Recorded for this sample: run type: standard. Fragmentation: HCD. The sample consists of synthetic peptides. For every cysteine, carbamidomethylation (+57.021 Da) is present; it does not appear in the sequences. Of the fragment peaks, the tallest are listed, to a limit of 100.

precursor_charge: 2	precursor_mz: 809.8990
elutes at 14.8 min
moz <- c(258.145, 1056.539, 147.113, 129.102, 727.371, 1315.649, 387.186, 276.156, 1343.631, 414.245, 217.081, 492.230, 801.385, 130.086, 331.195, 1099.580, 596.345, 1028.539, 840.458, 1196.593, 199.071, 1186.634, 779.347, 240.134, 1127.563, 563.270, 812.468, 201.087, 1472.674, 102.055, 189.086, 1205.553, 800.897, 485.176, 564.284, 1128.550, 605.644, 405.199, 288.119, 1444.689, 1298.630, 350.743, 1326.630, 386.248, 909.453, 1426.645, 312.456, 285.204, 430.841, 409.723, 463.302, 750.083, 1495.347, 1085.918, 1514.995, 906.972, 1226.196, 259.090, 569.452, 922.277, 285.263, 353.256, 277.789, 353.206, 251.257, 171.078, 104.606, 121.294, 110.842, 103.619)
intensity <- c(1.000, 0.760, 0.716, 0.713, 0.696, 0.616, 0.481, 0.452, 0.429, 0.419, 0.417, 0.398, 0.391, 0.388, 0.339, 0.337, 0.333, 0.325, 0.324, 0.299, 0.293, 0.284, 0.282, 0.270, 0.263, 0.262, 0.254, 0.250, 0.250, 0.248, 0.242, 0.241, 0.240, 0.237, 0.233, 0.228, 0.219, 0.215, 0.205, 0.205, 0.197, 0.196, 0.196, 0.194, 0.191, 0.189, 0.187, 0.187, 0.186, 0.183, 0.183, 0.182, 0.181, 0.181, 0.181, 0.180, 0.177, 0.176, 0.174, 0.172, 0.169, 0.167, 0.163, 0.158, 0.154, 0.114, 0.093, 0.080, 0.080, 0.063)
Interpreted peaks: immonium E at 102.055 | y1-18 at 129.102 | y1-17 at 130.086 | y1 at 147.113 | int. SE-28 at 189.086 | int. SE-18 at 199.071 | int. EA at 201.087 | int. SE at 217.081 | y2-18 at 258.145 | int. EE at 259.090 | y2 at 276.156 | b2 at 285.204 | int. SEA at 288.119 | a3 at 386.248 | y3-18 at 387.186 | y3 at 405.199 | b3 at 414.245 | y4 at 492.230 | y5 at 563.270 | b10^2 at 564.284 | b6 at 727.371 | y7 at 779.347 | parent-18^2 at 800.897 | parent-17^2 at 801.385 | a7 at 812.468 | b7 at 840.458 | a9 at 1028.539 | b9 at 1056.539 | a10 at 1099.580 | b10 at 1127.563 | b11-18 at 1196.593 | y11 at 1205.553 | a12 at 1315.649 | b12-17 at 1326.630 | b12 at 1343.631 | y13-18 at 1444.689 | b13 at 1472.674
Sequence: RKEPSEISEASEEK (confident, 99%)
Modified residues: none
Molecular formula: C66H111N19O28
Monoisotopic mass: 1617.7846 Da
Backbone bonds with an ion: 9 of 13
Precursor neutral mass: 1617.783 Da